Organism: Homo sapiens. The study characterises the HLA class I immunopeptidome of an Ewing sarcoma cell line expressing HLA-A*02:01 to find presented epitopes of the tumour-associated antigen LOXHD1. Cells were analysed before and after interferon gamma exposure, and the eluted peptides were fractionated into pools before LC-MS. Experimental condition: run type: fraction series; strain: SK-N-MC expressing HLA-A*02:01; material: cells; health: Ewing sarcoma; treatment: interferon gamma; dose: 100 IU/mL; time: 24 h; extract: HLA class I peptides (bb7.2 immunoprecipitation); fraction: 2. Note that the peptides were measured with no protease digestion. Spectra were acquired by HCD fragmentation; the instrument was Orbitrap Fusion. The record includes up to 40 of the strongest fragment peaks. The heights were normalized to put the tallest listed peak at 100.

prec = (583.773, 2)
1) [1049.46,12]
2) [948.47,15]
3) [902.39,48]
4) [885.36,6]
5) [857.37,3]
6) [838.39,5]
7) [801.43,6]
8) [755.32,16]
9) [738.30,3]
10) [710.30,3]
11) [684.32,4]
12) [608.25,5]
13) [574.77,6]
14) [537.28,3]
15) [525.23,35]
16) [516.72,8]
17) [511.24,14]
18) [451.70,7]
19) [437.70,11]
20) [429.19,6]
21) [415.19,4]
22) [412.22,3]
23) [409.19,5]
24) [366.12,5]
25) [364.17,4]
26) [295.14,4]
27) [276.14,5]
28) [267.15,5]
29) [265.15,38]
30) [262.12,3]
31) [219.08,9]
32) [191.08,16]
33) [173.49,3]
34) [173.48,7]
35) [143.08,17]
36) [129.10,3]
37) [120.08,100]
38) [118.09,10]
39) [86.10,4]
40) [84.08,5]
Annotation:
| m/z | ion |
|---|---|
| 84.08 | immonium K-NH3 |
| 118.09 | y1 |
| 120.08 | immonium F |
| 191.08 | a2 |
| 219.08 | b2 |
| 262.12 | internal-NF |
| 265.15 | y2 |
| 267.15 | internal-FF-CO |
| 276.14 | internal-M[Oxidation]K |
| 295.14 | internal-FF |
| 366.12 | b3 |
| 409.19 | internal-NFF |
| 412.22 | y3 |
| 451.70 | b7²⁺ |
| 516.72 | b8-NH3²⁺ |
| 525.23 | b8²⁺ |
| 537.28 | internal-KNFF |
| 574.77 | precursor-H2O²⁺ |
| 608.25 | b5 |
| 738.30 | b6-NH3 |
| 755.32 | b6 |
| 801.43 | y6 |
| 838.39 | b7-CH4SO |
| 885.36 | b7-NH3 |
| 902.39 | b7 |
| 948.47 | y7 |
| 1049.46 | b8 |
Matches: {"SMM[Oxidation]KNFFFV": "99%"}
Mods: oxidation on M3
Intensity explained: 82%
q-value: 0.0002
Observed mass: 1165.531 Da